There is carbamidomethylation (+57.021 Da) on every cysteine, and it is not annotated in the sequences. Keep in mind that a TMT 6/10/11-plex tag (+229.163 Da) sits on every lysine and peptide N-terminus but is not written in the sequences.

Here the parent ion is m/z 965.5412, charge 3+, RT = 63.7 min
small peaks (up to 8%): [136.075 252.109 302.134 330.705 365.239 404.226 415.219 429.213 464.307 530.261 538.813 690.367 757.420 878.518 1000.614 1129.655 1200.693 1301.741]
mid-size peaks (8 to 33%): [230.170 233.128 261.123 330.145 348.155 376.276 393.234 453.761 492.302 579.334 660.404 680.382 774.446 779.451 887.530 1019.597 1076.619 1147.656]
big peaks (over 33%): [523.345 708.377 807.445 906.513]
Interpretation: YVSEVVIGAPYSVTAELLNHFK
Posterior probability: 99%
Monoisotopic mass: 2893.5995 Da; Bonds covered: 18 of 21; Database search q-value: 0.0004; From protein: Ethanolamine-phosphate cytidylyltransferase (Pcyt2, O88637); Position in protein: 298-319; Observed mass: 2893.602 Da
Marked peaks:
Y immonium	136.075
cleaved tag	230.170
internal PY-CO	233.128
internal NH	252.109
internal PY	261.123
internal TAE	302.134
internal PYS-H2O	330.145
y3^2	330.705
internal PYS	348.155
a1	365.239
y1	376.276
b1	393.234
internal VSEV	415.219
a2	464.307
b2	492.302
y2	523.345
b3	579.334
y3	660.404
a4	680.382
b4-H2O	690.367
b4	708.377
y4-NH3	757.420
y4	774.446
a5	779.451
b5	807.445
a6	878.518
y5	887.530
b6	906.513
y6	1000.614
b7	1019.597
b8	1076.619
y7	1129.655
b9	1147.656
y8	1200.693
y9	1301.741

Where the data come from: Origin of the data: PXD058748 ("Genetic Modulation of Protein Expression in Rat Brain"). The sample originates from Rattus norvegicus. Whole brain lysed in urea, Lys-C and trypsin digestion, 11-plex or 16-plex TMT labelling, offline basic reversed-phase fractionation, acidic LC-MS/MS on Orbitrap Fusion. Proteins were proteolysed with trypsin. For these measurements the instrument was Orbitrap Fusion and fragmentation was done by HCD.